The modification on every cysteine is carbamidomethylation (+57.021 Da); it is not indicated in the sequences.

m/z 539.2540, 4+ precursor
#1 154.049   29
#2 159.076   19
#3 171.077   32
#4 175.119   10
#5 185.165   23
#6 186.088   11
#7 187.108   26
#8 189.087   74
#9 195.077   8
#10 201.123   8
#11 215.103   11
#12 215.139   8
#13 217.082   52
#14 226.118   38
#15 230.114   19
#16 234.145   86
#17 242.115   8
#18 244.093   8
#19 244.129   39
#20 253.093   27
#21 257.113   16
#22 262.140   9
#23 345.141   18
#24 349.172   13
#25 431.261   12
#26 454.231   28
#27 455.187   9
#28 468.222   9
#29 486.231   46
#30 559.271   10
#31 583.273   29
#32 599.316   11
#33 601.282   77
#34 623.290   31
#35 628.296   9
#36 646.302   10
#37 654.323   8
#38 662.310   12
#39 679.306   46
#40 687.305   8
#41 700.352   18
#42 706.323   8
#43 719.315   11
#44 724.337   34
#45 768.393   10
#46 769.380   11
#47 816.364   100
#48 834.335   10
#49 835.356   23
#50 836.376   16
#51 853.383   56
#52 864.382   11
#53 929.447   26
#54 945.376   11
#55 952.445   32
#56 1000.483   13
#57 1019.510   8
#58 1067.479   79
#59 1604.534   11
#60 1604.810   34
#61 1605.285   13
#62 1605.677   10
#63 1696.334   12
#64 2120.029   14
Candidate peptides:
- (+42.01)-VDKSEVSATQDVETHHDSK (confidence 99%)
Molecular formula: C88H140N26O37
Monoisotopic mass: 2152.9873 Da
Mass error: -0.2 ppm
Peak assignments: 234.15 y2, 1067.48 y9, 601.28 b5, 189.09 int. SE-CO, 853.38 y7, 217.08 int. SE, 486.23 y4, 244.13 int. DK, 724.34 y6, 952.45 y8, 623.29 y5, 583.27 b5-H2O, 454.23 b4-H2O, 253.09 int. HD, 187.11 int. VS, 159.08 int. SA, 230.11 int. TQ, 700.35 b6, 345.14 int. TQD, 257.11 b2, 349.17 y3, 719.32 y13-NH3²⁺, 215.10 int. DV, 769.38 b7-H2O, 468.22 y4-H2O, 244.09 int. QD, 242.12 y6³⁺, 706.32 y6-H2O

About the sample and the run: The sample comes from Schistosoma mansoni. Sample details: material: esophageal fragment; time: adult, 45 days after mouse infection. Peptides were produced with trypsin as the protease.